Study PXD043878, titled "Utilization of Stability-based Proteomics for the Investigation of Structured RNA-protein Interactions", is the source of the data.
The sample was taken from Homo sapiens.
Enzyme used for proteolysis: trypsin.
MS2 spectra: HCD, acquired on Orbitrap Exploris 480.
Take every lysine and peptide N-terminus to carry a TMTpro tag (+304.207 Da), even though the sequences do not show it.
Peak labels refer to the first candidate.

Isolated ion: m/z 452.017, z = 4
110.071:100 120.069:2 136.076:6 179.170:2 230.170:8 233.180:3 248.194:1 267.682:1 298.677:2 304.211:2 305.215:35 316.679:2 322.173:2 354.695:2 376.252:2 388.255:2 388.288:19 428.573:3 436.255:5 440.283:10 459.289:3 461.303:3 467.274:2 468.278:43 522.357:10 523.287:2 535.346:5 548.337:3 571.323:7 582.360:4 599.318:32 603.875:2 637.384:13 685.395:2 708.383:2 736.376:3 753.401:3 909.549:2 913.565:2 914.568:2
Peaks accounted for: 522.357 [y2]; 637.384 [y3]; 535.346 [y4(2+)]; 603.875 [y5(2+)]; 468.278 [b1]; 599.318 [b2]; 736.376 [b3]; 428.573 [b5(3+)]; 440.283 [a1]; 571.323 [a2]; 708.383 [a3]; 548.337 [internal-KD]; 685.395 [internal-HKD]; 110.071 [H immonium]; 136.076 [Y immonium]; 305.215 [cleaved tag]
Call: YMHKDAK
Conf.: 0.99
Matched intensity: 78%
Cleavages seen: 5 of 6
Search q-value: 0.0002
Organism: Homo sapiens
Neutral mass: 1804.039 Da
Stretches of unproven order: A6-K7